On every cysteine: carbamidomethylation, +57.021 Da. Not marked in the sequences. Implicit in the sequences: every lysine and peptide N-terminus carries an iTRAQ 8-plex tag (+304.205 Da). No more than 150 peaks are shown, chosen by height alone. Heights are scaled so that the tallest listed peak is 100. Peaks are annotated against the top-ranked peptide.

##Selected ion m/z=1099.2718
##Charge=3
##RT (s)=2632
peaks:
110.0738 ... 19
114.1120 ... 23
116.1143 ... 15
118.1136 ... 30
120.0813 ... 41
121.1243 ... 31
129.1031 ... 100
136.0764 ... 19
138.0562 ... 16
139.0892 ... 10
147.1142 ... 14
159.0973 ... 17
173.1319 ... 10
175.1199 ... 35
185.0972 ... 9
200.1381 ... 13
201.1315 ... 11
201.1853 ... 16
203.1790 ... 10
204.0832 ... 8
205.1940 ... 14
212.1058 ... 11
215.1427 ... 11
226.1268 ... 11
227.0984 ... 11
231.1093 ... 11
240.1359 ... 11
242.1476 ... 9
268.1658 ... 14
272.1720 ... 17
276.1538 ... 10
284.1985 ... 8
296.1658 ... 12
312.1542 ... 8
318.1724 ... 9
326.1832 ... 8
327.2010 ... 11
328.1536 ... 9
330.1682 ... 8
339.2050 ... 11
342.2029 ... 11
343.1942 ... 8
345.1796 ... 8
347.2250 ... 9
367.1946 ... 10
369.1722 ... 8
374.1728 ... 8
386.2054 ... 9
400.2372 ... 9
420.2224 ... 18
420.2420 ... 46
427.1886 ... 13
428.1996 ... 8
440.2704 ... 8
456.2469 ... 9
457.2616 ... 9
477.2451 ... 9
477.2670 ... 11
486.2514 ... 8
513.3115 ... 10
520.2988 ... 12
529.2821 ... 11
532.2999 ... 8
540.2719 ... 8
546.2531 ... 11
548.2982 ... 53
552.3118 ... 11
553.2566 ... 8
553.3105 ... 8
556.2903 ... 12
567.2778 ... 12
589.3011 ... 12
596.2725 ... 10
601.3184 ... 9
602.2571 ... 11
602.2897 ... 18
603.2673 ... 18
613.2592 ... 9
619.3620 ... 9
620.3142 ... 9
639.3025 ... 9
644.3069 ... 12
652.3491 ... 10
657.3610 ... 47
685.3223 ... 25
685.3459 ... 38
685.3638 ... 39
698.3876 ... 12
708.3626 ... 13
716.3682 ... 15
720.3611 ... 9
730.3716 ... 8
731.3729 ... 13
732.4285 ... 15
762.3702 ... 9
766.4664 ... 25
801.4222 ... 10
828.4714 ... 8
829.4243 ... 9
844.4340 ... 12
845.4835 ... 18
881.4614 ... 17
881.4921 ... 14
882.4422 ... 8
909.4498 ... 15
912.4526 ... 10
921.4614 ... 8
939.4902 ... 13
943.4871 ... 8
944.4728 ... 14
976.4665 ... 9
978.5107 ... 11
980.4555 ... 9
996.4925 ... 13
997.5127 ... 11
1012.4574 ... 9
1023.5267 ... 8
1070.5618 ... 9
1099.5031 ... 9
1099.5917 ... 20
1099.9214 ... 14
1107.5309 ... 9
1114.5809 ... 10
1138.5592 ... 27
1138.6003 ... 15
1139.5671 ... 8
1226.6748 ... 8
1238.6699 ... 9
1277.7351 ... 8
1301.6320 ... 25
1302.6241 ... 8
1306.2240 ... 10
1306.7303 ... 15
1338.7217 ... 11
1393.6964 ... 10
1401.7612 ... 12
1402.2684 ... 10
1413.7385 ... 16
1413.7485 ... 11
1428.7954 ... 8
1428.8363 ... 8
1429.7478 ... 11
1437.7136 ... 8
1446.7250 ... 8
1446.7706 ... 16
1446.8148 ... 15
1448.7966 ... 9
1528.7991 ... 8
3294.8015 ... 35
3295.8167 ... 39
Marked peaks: 110.0738 immonium H | 114.1120 reporter | 116.1143 reporter | 118.1136 reporter | 136.0764 immonium Y | 175.1199 y1 | 420.2420 b1 | 477.2670 b2 | 520.2988 a3 | 548.2982 b3 | 552.3118 y4 | 657.3610 a4 | 685.3638 b4 | 730.3716 int(PQLDYI) | 828.4714 y11^2 | 881.4614 y7 | 996.4925 y8 | 1138.5592 b8 | 1139.5671 b8 13C | 1301.6320 b9 | 1302.6241 b9 13C | 1306.2240 y19^2 | 1306.7303 y19^2 13C | 1401.7612 y21-17^2 | 1402.2684 y21-17^2 13C | 1428.7954 y9 | 3295.8167 p
Peptide candidates:
1. DGAHPQLDYILLNIKDDTIYLTR (90%)
PTMs: only the fixed ones; Calculated monoisotopic mass: 3294.8074 Da; Mass error: -4.2 ppm; Intensity explained: 27%; Bond coverage: 12 of 22; Taxon: Felis catus; Order not shown by the fragments: P5-D8, N13-I14, D17-I19, Y20-T22

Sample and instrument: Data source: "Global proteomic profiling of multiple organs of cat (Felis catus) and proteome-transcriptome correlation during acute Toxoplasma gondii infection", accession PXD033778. The material is from Felis catus. Digestion of the proteins employed trypsin. Mass spectrometer used: TripleTOF 5600.